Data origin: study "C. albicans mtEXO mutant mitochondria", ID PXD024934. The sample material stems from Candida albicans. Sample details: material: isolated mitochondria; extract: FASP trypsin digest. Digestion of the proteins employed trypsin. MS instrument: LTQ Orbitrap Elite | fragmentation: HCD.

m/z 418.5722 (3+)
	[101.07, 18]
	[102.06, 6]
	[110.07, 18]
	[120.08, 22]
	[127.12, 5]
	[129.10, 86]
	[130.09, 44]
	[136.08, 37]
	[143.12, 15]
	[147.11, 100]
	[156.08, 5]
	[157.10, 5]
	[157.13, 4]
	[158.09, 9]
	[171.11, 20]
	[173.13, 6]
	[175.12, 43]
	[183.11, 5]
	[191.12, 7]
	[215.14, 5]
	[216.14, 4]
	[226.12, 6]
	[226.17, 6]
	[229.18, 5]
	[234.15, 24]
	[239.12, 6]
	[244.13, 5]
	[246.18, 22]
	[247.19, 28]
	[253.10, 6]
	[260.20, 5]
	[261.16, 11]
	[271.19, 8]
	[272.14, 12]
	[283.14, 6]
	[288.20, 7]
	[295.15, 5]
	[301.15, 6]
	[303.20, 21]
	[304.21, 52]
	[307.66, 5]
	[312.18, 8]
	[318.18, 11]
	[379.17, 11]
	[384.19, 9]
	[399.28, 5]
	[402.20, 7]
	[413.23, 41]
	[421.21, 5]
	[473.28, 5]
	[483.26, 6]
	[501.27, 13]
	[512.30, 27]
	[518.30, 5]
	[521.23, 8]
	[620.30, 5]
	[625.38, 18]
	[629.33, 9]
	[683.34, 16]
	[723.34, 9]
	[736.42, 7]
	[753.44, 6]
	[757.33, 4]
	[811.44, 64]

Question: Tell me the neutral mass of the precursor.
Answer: Take the m/z, subtract 1.00728, multiply what remains by 3, and you get 1252.695 Da.

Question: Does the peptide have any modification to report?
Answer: No.

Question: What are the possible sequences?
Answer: KGDTVQLVTHR (prob. 0.99)

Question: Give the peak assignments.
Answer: y1+ +R 175.12 | y2+ +H 312.18 | y3+ +T 413.23 | y4+ +V 512.30 | y5+ +L 625.38 | y6+ +Q 753.44 | b3+ +KGD 301.15 | b4+ +T 402.20 | b5+ +V 501.27 | b6+ +Q 629.33 | y1-NH3+ 158.09 | y2-NH3+ 295.15 | y6-NH3+ 736.42 | b3-H2O+ 283.14 | b4-H2O+ 384.19 | b5-H2O+ 483.26 | a5+ 473.28 | imm(Q) 101.07 | imm(H) 110.07

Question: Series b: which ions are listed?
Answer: b3, b4, b5 and b6.

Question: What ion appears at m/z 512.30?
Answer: That's y4+ at m/z 512.30, in other words the last 4 residues (VTHR), charge 1+.